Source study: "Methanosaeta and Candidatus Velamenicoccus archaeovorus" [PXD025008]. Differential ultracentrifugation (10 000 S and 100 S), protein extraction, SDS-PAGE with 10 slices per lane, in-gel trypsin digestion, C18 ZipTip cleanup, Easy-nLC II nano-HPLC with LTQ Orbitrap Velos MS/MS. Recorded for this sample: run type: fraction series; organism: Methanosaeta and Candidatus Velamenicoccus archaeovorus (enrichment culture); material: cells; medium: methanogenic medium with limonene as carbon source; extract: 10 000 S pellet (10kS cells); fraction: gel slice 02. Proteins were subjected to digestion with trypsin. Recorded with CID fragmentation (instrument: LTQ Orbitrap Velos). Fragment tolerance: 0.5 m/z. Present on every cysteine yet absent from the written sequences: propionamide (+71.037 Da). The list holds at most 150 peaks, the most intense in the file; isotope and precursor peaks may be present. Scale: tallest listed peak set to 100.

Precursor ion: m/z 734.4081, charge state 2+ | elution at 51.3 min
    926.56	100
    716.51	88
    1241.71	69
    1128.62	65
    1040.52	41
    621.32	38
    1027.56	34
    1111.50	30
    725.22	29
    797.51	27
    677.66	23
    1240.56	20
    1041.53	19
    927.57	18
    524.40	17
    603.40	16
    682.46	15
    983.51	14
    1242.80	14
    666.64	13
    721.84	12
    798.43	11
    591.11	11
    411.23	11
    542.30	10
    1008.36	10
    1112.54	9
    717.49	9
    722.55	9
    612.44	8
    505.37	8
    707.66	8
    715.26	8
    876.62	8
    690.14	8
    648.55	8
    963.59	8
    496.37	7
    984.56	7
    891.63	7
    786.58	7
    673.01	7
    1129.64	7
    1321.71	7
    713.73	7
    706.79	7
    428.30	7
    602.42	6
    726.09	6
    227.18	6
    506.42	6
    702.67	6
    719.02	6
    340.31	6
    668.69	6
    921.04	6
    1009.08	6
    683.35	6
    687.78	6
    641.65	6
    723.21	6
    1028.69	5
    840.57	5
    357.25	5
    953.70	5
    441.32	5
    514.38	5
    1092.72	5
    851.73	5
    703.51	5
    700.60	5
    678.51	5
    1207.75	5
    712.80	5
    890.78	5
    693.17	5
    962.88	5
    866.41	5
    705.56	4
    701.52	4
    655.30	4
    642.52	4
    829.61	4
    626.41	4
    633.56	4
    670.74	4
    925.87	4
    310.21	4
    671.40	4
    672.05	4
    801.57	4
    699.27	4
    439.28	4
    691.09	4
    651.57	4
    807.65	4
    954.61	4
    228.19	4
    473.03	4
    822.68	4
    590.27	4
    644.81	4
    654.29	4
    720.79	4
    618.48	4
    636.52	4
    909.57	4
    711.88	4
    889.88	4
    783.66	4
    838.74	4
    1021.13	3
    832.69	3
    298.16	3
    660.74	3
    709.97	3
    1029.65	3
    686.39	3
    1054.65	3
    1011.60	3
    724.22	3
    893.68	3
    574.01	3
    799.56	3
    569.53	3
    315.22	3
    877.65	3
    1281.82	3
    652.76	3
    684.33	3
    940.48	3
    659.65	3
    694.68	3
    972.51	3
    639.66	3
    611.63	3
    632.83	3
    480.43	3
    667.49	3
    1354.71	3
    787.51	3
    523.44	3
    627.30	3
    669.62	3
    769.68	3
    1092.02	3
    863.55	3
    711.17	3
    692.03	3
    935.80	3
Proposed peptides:
1) IIITTPNLYYEK, 0.99
Modifications: none; Elemental formula: C70H110N14O20; Monoisotopic mass: 1466.8021 Da; Cleavages seen: 8 of 11; Measured neutral mass: 1466.802 Da; Order not fixed by the main ion series: P6-L8, Y10-E11
Fragment assignments: y3 (439.28); y4 (602.42); y7 (926.56); y8 (1027.56); y9 (1128.62); y10 (1241.71); y10^2 (621.32); y11 (1354.71); b2 (227.18); b3 (340.31); b4 (441.32); b5 (542.30); b11 (1321.71); y8-H2O^2 (505.37); y10-H2O^2 (612.44); b5-H2O (524.40); b9-H2O (1011.60); prec-H2O^2 (725.22); y7 isotope (927.57); y8 isotope (1028.69); y9 isotope (1129.64); y10 isotope (1242.80)